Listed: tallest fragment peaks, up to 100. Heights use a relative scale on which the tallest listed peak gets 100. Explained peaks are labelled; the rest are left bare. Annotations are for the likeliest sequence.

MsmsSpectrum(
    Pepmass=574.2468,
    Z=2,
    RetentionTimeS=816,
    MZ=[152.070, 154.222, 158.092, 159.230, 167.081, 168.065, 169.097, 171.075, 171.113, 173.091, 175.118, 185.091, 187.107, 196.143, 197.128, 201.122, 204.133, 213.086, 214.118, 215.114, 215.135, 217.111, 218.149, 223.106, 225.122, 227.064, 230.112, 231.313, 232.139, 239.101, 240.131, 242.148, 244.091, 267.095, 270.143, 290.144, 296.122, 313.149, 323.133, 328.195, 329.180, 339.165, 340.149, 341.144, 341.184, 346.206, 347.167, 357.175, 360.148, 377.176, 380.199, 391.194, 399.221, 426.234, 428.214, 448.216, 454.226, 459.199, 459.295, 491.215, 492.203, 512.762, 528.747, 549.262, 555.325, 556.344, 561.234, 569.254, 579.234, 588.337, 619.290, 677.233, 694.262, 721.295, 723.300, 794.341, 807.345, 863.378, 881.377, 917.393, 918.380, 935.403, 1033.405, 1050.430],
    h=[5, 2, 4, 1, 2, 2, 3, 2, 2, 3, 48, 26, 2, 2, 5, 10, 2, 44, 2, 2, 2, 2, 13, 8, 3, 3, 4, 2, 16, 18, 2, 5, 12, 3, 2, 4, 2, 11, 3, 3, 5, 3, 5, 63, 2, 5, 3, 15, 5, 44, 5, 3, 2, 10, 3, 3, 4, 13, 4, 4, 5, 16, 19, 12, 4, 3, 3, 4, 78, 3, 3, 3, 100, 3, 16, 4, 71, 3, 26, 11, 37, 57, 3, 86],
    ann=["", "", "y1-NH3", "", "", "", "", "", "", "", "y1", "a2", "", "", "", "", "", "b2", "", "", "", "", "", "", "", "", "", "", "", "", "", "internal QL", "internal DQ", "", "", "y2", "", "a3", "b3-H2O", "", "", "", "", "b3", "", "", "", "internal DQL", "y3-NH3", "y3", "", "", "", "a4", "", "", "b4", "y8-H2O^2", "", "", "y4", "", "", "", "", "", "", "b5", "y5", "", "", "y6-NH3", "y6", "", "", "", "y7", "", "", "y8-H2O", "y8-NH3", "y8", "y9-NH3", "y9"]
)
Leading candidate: PDQLDSDSDR (very high)
PTMs: none; Explained intensity: 73%; Taxon: Homo sapiens; Observed mass: 1146.479 Da

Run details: Source species: Homo sapiens. Recorded for this sample: material: monocyte culture supernatant (secretome); method: SDS-PAGE in-gel digest, nanoLC-MS/MS Q Exactive HCD, label-free. Acquired with HCD fragmentation.